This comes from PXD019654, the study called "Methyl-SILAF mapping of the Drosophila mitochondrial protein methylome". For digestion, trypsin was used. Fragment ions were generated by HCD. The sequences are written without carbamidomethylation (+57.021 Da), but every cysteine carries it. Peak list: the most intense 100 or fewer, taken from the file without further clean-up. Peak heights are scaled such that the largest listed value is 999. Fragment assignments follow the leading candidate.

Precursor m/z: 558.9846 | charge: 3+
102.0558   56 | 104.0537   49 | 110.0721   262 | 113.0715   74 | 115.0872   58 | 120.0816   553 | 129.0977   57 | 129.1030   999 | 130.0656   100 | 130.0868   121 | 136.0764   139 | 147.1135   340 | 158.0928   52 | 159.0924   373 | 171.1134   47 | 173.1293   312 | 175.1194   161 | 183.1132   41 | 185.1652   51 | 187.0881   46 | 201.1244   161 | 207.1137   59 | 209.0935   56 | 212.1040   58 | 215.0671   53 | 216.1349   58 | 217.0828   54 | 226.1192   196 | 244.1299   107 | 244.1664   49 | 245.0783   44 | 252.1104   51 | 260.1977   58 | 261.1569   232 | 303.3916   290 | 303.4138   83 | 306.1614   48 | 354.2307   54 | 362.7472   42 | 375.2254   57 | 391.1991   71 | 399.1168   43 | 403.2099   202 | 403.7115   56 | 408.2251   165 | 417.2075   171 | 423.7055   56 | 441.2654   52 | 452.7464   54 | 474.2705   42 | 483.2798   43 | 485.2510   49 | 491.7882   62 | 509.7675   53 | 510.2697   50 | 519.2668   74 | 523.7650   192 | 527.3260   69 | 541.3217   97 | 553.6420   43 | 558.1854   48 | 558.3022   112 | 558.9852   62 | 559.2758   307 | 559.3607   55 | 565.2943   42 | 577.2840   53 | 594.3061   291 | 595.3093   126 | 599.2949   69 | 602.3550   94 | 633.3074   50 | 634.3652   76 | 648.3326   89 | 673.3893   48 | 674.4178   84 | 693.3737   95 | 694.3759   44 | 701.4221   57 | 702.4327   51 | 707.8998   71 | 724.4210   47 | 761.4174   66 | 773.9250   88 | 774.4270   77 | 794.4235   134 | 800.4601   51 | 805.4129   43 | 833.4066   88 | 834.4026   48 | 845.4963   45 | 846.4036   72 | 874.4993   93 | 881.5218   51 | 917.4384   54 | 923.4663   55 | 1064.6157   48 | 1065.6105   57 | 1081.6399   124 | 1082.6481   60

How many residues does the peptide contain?
Number of residues: 13.

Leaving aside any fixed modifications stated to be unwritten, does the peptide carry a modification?
Nope.

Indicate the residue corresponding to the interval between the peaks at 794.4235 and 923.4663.
The distance between the peaks is 129.0428, which fits the residue mass of glutamate (E), 129.0426.

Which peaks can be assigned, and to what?
147.1135	y1
261.1569	y2
408.2251	y3
594.3061	y4
693.3737	y5
794.4235	y6
923.4663	y7
773.9250	y12^2+
129.1030	b2^2+
881.5218	b7
441.2654	b7^2+
491.7882	b8^2+
1081.6399	b9
541.3217	b9^2+
634.3652	b10^2+
707.8998	b11^2+
130.0868	y1-NH3
244.1299	y2-NH3
391.1991	y3-NH3
577.2840	y4-NH3
483.2798	b8-NH3^2+
1064.6157	b9-NH3
558.9852	precursor^3+
173.1293	int. TV-CO
183.1132	int. TV-H2O
201.1244	int. TV
102.0558	imm. E
120.0816	imm. F
159.0924	imm. W
595.3093	y4 isotope
694.3759	y5 isotope
774.4270	y12^2+ isotope
1065.6105	b9-NH3 isotope
1082.6481	b9 isotope

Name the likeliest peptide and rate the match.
{"KKRPELETVWFNK": 0.99}